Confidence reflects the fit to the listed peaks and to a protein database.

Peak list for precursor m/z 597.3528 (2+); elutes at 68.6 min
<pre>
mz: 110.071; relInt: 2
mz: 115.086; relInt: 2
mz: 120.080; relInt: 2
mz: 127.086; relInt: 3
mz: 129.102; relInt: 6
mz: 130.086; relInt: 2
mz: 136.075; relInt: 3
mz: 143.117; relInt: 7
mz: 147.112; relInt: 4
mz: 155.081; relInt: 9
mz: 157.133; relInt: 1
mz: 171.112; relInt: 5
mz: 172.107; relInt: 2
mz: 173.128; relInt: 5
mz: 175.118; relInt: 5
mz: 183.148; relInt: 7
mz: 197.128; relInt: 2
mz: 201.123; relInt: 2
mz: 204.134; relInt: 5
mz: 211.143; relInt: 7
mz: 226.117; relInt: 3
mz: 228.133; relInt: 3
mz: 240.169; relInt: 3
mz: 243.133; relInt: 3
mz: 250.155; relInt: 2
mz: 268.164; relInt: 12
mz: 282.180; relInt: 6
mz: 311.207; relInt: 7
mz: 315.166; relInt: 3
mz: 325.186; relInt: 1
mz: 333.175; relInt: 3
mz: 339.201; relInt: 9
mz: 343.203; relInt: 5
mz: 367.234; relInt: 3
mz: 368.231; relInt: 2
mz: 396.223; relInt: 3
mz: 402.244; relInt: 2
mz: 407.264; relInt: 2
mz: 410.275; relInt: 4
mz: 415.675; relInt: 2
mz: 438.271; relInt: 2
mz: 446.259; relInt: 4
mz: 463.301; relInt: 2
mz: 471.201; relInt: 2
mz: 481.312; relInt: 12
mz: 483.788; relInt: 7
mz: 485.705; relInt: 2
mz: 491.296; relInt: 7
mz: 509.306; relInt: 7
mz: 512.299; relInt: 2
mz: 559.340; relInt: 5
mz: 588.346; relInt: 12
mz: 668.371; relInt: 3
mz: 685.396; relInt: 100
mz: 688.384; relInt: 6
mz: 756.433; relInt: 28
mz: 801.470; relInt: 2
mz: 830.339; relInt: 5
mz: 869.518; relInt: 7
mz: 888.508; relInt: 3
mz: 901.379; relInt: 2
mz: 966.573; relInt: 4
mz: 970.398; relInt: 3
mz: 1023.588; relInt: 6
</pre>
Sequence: GLGPLAPSVVQR
Conf.: very high
Elemental formula: C53H92N16O15
Calculated mass: 1192.6928 Da
Mass error: -1.5 ppm
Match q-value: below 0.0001
Observed mass: 1192.691 Da
Stretches of unproven order: G1-L2, S8-V9, V10-Q11
What each peak is: 127.09 is internal-GP-CO | 143.12 is a2 | 155.08 is internal-GP | 171.11 is b2 | 175.12 is y1 | 183.15 is internal-PL-CO | 211.14 is internal-PL | 228.13 is b3 | 268.16 is internal-LGP | 282.18 is internal-PLA | 325.19 is b4 | 339.20 is internal-GPLA | 343.20 is y6²⁺ | 402.24 is y3 | 410.28 is a5 | 438.27 is b5 | 481.31 is a6 | 483.79 is y9²⁺ | 491.30 is b6-H2O | 509.31 is b6 | 512.30 is y10²⁺ | 588.35 is y5 | 668.37 is y6-NH3 | 685.40 is y6 | 756.43 is y7 | 869.52 is y8 | 966.57 is y9 | 1023.59 is y10
Further peaks fit a co-eluting peptide: M(+15.99)SHVSTGGGASLELLEGK, 3+, precursor 596.96. Ions: 147.11 is y1 | 204.13 is y2 | 333.18 is y3 | 446.26 is y4 | 471.20 is b4 | 559.34 is y5 | 688.38 is y6 | 801.47 is y7 | 830.34 is b9 | 901.38 is b10

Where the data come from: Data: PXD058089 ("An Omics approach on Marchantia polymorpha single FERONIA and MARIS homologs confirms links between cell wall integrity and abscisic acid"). Origin (species): Marchantia polymorpha. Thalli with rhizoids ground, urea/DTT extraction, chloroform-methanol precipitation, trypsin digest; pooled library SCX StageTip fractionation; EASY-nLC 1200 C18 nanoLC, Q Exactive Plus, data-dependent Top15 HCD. Proteolysis: trypsin. Fragmentation by HCD; spectra measured on Q Exactive Plus.